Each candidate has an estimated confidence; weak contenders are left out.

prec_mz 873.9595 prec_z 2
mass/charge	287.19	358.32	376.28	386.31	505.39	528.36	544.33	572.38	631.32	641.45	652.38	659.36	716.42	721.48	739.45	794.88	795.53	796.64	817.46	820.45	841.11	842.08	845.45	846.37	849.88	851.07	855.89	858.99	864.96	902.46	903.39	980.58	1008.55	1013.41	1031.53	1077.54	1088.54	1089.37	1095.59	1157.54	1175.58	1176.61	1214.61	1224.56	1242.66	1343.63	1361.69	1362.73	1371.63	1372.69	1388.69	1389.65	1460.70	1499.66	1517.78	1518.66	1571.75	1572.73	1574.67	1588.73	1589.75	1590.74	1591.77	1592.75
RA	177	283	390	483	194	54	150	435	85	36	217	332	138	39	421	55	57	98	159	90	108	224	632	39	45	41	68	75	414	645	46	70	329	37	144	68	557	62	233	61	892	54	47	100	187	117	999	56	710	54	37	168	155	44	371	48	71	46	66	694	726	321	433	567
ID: [TMT6plex]-GVWSGEYSFEK[TMT6plex]
Confidence: confident
Calculated monoisotopic mass: 1745.9030 Da; Share of listed intensity explained: 69%; Cleavages seen: 10 of 10; Source protein: Unconventional myosin-VIIb (MYO7B, Q6PIF6); Location: 1313-1323; Species: Homo sapiens; Residues whose order the peaks leave open: none
Labelled peaks:
376.28	y(1)
505.39	y(2)
652.38	y(3)
739.45	y(4)
902.46	y(5)
1031.53	y(6)
1088.54	y(7)
1175.58	y(8)
1361.69	y(9)
1460.70	y(10)
287.19	b(1)
386.31	b(2)
572.38	b(3)
659.36	b(4)
716.42	b(5)
845.45	b(6)
1008.55	b(7)
1095.59	b(8)
1242.66	b(9)
1371.63	b(10)
721.48	y(4)-H2O
1013.41	y(6)-H2O
1157.54	y(8)-H2O
641.45	b(4)-H2O
1077.54	b(8)-H2O
1224.56	b(9)-H2O
544.33	a(3)
631.32	a(4)
817.46	a(6)
980.58	a(7)
1214.61	a(9)
358.32	a(2) or y(1)-H2O
1343.63	y(9)-H2O or a(10)
864.96	precursor-H2O^2+
846.37	b(6) 13C
903.39	y(5) 13C
1089.37	y(7) 13C
1176.61	y(8) 13C
1362.73	y(9) 13C
1372.69	b(10) 13C

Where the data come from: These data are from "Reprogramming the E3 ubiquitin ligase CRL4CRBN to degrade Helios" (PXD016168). Species: Homo sapiens. Sample details: run type: fraction series; strain: Jurkat; material: cells; health: T-cell acute lymphoblastic leukemia cell line; time: 4 hours; tmt channels: vehicle (DMSO) x3, ALV1 1 µM, ALV2 1 µM; fraction: 3. Peptides were generated by digestion with trypsin. Spectra were acquired by CID fragmentation; the instrument was Orbitrap Fusion Lumos. Fragment m/z values are accurate only to about 0.5.